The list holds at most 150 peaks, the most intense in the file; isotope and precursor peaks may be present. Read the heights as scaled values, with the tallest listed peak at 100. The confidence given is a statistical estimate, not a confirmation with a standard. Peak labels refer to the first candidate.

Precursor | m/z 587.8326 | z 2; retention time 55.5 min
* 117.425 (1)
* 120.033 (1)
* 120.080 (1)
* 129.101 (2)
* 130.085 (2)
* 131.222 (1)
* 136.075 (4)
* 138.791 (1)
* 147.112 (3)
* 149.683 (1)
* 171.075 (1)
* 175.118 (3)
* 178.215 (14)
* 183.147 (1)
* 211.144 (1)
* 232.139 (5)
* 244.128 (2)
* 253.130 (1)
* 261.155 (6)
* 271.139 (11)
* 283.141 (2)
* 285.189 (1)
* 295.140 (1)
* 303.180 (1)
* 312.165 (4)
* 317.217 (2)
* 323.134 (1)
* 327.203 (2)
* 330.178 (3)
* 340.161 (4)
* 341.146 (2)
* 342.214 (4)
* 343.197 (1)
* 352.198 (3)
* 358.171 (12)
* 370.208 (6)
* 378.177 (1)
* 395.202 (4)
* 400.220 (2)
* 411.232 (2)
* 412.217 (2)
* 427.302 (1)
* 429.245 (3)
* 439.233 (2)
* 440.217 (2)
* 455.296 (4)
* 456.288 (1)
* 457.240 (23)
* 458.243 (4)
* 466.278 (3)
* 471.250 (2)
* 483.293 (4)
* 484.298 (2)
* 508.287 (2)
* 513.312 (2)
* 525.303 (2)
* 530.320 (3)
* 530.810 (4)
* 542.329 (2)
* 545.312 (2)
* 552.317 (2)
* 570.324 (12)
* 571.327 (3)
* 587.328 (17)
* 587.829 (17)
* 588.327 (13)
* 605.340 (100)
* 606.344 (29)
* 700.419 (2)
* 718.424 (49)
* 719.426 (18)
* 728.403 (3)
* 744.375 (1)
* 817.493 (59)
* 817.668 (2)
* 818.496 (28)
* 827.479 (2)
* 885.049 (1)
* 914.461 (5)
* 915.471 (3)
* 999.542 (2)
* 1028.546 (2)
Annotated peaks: 175.118 [y1 +R]; 232.139 [y2 +G]; 395.202 [y3 +Y]; 508.287 [y4 +L]; 605.340 [y5 +P]; 718.424 [y6 +I]; 817.493 [y7 +V]; 530.320 [y8²⁺ +K(+114.04)]; 358.171 [b2 +DK(+114.04)]; 457.240 [b3 +V]; 570.324 [b4 +I]; 378.177 [y3-NH3]; 340.161 [b2-H2O]; 341.146 [b2-NH3]; 439.233 [b3-H2O]; 440.217 [b3-NH3]; 552.317 [b4-H2O]; 330.178 [a2]; 429.245 [a3]; 542.329 [a4]; 587.829 [precursor²⁺]; 183.147 [int IP-CO]; 211.144 [int IP]; 342.214 [int K(+114.04)V]; 455.296 [int K(+114.04)VI]; 136.075 [imm Y]; 458.243 [b3 isotope]; 571.327 [b4 isotope]; 588.327 [precursor²⁺ isotope]; 606.344 [y5 isotope]; 719.426 [y6 isotope]; 818.496 [y7 isotope]
Likeliest peptide: DK(+114.04)VIPLYGR (99%)
Molecular formula: C53H87N15O15 | Calculated monoisotopic mass: 1173.6506 Da | Cleavages seen: 8 of 8 | Protein match: E3 ubiquitin-protein ligase RNF185 (RNF185, Q96GF1) | Neutral mass: 1173.651 Da | Stretches of unproven order: none

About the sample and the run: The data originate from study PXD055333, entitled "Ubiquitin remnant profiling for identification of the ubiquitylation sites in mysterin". Organism of origin: Homo sapiens. Experimental condition: strain: HEK293T; material: cells; genotype: mysterin wild type overexpression; extract: K-ε-GG ubiquitin remnant peptide enrichment. The proteins were cleaved with trypsin. Instrument: Orbitrap Fusion Lumos, HCD.